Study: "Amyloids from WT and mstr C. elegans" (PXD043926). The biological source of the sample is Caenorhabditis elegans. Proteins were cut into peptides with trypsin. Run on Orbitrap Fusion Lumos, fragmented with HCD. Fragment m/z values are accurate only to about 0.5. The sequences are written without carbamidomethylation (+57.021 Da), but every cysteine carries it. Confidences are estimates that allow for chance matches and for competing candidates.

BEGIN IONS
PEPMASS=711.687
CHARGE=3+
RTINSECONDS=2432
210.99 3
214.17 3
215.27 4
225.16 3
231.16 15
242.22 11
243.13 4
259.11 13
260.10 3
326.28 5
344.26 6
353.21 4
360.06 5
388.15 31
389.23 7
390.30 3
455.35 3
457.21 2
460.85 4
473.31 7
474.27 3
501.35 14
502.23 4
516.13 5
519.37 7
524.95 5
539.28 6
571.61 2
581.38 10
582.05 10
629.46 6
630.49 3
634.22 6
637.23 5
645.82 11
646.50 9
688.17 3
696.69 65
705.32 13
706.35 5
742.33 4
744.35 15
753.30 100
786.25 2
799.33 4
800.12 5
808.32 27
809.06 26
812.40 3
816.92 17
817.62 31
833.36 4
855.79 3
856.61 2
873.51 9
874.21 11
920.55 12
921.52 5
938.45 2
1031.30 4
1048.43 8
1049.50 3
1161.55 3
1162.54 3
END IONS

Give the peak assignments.
753.30 y_13²⁺, 696.69 y_12²⁺, 388.15 b_3, 816.92 y_14²⁺, 231.16 a_2, 744.35 y_13-NH3²⁺ or y_13-H2O²⁺, 501.35 b_4, 259.11 b_2, 705.32 y_6, 920.55 y_8, 645.82 y_11²⁺, 242.22 b_2-NH3 or b_4-H2O²⁺, 581.38 y_10²⁺, 873.51 y_15²⁺, 1048.43 y_9, 389.23 b_3 M+1, 519.37 y_4, 629.46 b_5, 634.22 y_5, 706.35 y_6 M+1, 524.95 y_9²⁺, 921.52 y_8 M+1, 742.33 b_6, 833.36 y_7, 630.49 b_5 M+1, 1049.50 y_9 M+1, 1161.55 y_10

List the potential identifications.
#1 [Gln->pyro-Glu]-QFELQLTELQSKADEQSR | 99%